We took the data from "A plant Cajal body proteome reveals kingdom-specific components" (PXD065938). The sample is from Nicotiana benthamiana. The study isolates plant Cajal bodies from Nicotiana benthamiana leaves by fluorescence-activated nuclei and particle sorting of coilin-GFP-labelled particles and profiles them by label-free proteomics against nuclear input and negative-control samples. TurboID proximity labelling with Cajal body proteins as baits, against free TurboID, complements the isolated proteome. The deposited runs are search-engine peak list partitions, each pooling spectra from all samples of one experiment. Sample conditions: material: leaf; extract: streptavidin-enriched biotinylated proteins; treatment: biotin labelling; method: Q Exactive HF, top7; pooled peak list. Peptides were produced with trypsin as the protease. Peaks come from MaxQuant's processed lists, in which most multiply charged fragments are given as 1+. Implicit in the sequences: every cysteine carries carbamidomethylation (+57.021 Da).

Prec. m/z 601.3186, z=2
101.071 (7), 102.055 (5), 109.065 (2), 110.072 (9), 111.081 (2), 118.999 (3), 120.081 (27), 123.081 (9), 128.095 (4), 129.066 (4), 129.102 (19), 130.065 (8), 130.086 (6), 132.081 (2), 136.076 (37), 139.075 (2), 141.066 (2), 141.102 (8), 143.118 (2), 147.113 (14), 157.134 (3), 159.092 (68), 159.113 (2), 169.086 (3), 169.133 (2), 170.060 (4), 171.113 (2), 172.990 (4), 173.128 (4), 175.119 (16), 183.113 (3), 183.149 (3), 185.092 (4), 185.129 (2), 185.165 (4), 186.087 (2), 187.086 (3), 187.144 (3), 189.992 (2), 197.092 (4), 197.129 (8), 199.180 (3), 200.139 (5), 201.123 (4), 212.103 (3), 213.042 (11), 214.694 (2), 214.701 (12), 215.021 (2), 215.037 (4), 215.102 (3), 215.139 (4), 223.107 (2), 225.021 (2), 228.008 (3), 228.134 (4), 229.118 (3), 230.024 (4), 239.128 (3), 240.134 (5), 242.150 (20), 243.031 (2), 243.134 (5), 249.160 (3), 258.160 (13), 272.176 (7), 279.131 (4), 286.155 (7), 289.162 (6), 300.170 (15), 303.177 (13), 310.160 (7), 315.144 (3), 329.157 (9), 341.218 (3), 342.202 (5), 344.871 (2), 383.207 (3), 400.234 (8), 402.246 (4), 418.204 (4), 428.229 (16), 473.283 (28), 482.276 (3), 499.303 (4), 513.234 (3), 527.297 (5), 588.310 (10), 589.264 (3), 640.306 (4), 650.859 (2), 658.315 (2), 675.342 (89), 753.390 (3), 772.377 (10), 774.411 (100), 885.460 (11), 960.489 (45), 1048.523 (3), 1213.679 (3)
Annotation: a2 = 101.071 | b2 = 129.066 | int. AL-CO = 157.134 | W immonium = 159.092 | y1 = 175.119 | int. AL = 185.129 | int. LN-CO = 200.139 | int. LN = 228.134 | b3 = 242.150 | int. WV-CO = 258.160 | int. LW-CO = 272.176 | int. WV = 286.155 | y2 = 289.162 | int. LW = 300.170 | a4 = 400.234 | y3 = 402.246 | b4 = 428.229 | y4 = 473.283 | a5 = 499.303 | b5 = 527.297 | y5 = 588.310 | y6-NH3 = 658.315 | y6 = 675.342 | y7 = 774.411 | y8 = 960.489
Peptide: GALWVSDALNR
Confidence: very strong, 99%
Other contenders: none
Mass error: -2.1 ppm; Bonds covered: 9 of 10; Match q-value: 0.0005